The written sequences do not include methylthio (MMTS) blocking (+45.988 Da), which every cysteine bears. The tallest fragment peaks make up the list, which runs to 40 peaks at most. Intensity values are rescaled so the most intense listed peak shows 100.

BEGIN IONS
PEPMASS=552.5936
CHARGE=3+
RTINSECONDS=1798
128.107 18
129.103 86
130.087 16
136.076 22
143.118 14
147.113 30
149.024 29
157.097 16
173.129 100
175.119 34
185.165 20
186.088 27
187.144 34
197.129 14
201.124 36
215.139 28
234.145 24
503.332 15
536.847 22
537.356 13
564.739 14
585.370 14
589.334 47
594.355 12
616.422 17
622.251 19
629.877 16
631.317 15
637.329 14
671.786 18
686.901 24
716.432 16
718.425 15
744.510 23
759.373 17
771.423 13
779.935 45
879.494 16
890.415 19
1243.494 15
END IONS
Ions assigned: 147.113 is y1+, 234.145 is y2+, 564.739 is y10++, 1243.494 is y11+, 622.251 is y11++, 671.786 is y12++, 201.124 is b2+, 129.103 is y1-H2O+, 130.087 is y1-NH3+, 173.129 is a2+
Top hit: VTLVDSSCKDQAESK, probability 0.90
Modified residues: only the fixed ones | Chemical formula: C66H114N18O27S2 | Calculated monoisotopic mass: 1654.7542 Da | Error: +2.9 ppm | Explained intensity: 36% | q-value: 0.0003 | Neutral mass: 1654.759 Da

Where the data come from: Sample origin: Mus musculus. The sample: strain: C2C12; material: myoblast cell protein extract; treatment: biotinylated lnc-GD2H RNA pulldown; extract: streptavidin RNA pulldown, excised gel band. The sample was digested using trypsin. For these measurements the instrument was Q Exactive.